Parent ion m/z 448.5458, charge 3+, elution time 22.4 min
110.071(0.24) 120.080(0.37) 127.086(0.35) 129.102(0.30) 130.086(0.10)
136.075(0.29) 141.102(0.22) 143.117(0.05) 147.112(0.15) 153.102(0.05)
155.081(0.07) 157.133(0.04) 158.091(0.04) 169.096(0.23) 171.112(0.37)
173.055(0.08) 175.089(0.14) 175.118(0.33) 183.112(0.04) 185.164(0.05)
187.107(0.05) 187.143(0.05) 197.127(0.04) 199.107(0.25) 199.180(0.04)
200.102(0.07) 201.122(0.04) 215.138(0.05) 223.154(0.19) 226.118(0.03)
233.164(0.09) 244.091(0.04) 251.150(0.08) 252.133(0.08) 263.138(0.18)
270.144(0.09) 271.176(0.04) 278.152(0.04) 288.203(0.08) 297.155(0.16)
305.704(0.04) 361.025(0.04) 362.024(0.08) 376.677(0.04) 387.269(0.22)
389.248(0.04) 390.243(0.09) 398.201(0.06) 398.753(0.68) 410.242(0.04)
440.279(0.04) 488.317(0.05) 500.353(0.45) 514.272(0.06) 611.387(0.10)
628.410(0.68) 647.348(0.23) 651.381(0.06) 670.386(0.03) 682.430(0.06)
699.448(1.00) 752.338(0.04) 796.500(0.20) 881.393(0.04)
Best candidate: AMFLEHEAHMK (probable)
Calculated monoisotopic mass: 1342.6162 Da
Precursor mass error: -0.5 ppm
Matched intensity: 15%
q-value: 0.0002
Order taken from the database: A1-L4, H6-H9
Fragment annotation:
mz,ion
110.071,H immonium
120.080,F immonium
129.102,y1-18
130.086,y1-17
147.112,y1
175.089,a2
278.152,y2
376.677,y6^2
881.393,y7

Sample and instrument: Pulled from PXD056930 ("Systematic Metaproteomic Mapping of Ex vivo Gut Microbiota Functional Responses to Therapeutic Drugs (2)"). Sample conditions: organism: human gut metagenome; material: feces (ex vivo cultured gut microbiota). Digestion of the proteins employed trypsin. Spectra were acquired by HCD fragmentation; the instrument was Orbitrap Exploris 480.